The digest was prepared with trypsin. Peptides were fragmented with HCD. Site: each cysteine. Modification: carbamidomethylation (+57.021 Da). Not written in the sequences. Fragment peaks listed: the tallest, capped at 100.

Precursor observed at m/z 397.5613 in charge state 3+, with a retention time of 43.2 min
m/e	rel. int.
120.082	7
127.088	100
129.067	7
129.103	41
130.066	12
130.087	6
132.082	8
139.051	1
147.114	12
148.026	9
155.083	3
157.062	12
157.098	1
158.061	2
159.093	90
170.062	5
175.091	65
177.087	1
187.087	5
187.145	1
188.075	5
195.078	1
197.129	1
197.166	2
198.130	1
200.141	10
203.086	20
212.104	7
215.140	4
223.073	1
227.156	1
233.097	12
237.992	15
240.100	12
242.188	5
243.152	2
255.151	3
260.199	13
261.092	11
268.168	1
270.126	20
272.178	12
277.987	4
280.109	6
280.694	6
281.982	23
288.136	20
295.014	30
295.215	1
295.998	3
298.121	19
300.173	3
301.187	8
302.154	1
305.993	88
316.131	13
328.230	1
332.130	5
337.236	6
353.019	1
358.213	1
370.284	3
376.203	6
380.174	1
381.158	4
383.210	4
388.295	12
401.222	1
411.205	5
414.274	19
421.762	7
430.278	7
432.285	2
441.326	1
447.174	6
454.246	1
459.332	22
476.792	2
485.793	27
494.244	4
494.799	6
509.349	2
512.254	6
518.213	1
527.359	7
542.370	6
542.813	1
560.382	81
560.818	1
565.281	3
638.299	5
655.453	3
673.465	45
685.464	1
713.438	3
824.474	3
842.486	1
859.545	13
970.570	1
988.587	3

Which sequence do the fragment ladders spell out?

The precursor, m/z 397.5613 with charge state 3+, has neutral mass 1189.662 Da.

y series, reading in from the C-terminus, initial value water plus a proton (19.018):
y1 147.114: +128.096 = K
y2 260.199: +113.085 = L/I
y3 388.295: +128.096 = K
y4 459.332: +71.037 = A
y5 560.382: +101.050 = T
y6 673.465: +113.083 = L/I
y7 859.545: +186.080 = W
y8 988.587: +129.042 = E
Whole peptide (MH+) minus the last y ion: 202.08 = a gap that fits A + M, or T + T (order open)

b series from the N-terminal end, starting value H+ (1.007):
b2 203.086: +202.079 = a gap that fits A + M, or D + S, or T + T (order open)
b3 332.130: +129.044 = E
b4 518.213: +186.083 = W

Sequence with mass gaps: [202.079]EWLTAKLK. I and L are not distinguished.

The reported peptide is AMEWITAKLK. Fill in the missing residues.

- AM: calculated 202.078, observed 202.079
Its calculated mass is 1189.653 Da, and the precursor gives 1189.662.

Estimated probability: 0.99
Labelled peaks: 159.093 (imm(W)), 560.382 (y5+), 175.091 (a2+), 673.465 (y6+), 129.103 (y1-H2O+), 485.793 (y8-H2O++), 459.332 (y4+), 288.136 (int(EW-CO)), 203.086 (b2+), 414.274 (int(ITAK)), 298.121 (int(EW-H2O)), 859.545 (y7+), 260.199 (y2+), 316.131 (int(EW)), 272.178 (y5-NH3++), 233.097 (int(ME-CO)), 147.114 (y1+), 388.295 (y3+), 261.092 (int(ME)), 200.141 (int(AK)), 301.187 (int(TAK)), 421.762 (y7-NH3++), 430.278 (y7++), 130.087 (y1-NH3+), 447.174 (int(MEW)), 494.799 (y8++), 542.370 (y5-H2O+), 280.694 (y5++), 337.236 (y6++), 332.130 (b3+), 242.188 (y2-H2O+), 383.210 (int(WIT-H2O)), 215.140 (int(IT)), 655.453 (y6-H2O+), 300.173 (int(WI)), 370.284 (y3-H2O+), 988.587 (y8+), 197.129 (int(IT-H2O)), 401.222 (int(WIT)), 970.570 (y8-H2O+), 187.145 (int(IT-CO)), 518.213 (b4+), 328.230 (y6-H2O++)